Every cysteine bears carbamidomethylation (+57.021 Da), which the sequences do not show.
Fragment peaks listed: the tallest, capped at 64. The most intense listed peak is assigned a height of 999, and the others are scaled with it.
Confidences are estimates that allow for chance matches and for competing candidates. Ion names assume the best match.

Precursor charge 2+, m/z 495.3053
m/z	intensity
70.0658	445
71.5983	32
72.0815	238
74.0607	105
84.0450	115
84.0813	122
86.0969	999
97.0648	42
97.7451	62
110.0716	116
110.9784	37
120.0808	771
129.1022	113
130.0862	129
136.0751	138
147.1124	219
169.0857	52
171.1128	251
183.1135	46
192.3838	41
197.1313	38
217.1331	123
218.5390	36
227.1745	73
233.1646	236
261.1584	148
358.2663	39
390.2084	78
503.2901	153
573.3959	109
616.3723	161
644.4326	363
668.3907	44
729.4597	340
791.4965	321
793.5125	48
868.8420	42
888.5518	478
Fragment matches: y1 at 147.1124; y2 at 261.1584; b2 at 227.1745; b4 at 503.2901; b5 at 616.3723; b6 at 729.4597; y1-H2O at 129.1022; y1-NH3 at 130.0862; imm. K-NH3 at 84.0813; imm. L/I at 86.0969; imm. F at 120.0808
Assignment: IIFQ[Deamidated]LINK
Conf.: more likely than not, 80%
Could also be: FLLINIEK [less likely, 10%]
More than one peptide fits the precursor and some of the fragments.

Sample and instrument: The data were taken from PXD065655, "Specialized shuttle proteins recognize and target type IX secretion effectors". Biological source: Flavobacterium johnsoniae. Recorded for this sample: strain: CJ1827 (streptomycin-resistant derivative of ATCC 17061); material: cell lysate; medium: Casitone Yeast Extract (CYE); extract: anti-GFP co-immunoprecipitation after DSSO cross-linking. Protease for the digest: trypsin. These spectra were measured on Q Exactive Plus. The peak lists were processed by MaxQuant, which moves fragments of known charge to their 1+ m/z.